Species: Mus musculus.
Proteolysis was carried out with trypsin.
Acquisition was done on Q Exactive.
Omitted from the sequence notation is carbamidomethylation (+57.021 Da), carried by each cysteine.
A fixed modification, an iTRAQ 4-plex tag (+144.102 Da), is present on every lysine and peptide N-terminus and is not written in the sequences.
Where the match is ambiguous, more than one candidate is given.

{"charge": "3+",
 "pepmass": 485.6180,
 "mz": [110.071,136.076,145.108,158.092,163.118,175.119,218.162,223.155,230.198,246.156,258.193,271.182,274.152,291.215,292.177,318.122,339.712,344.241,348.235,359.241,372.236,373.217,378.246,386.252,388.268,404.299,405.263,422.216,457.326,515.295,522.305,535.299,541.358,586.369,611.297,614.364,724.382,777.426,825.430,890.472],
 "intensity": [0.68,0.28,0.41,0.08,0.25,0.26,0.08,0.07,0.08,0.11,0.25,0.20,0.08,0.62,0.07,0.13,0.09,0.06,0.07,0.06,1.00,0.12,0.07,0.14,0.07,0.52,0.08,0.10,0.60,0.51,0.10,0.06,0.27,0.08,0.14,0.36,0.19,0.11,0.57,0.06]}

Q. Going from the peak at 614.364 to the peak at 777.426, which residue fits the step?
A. Subtraction gives 163.062, which matches the residue mass of tyrosine (Y) (163.063).

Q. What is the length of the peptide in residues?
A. 10 residues.

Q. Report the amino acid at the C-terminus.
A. K, that is, lysine.

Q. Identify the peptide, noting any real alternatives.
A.
1) IGAEVYHHLK (99%)

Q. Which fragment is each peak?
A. immonium H at 110.071, immonium Y at 136.076, tag ion at 145.108, a1 at 230.198, b1 at 258.193, y3(2+) at 271.182, y1 at 291.215, y4(2+) at 339.712, b3 at 386.252, y2 at 404.299, b4 at 515.295, y7(2+) at 535.299, y3 at 541.358, a5 at 586.369, b5 at 614.364, b6 at 777.426

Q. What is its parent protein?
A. Beta-enolase (Eno3, P21550), residues 184 to 193.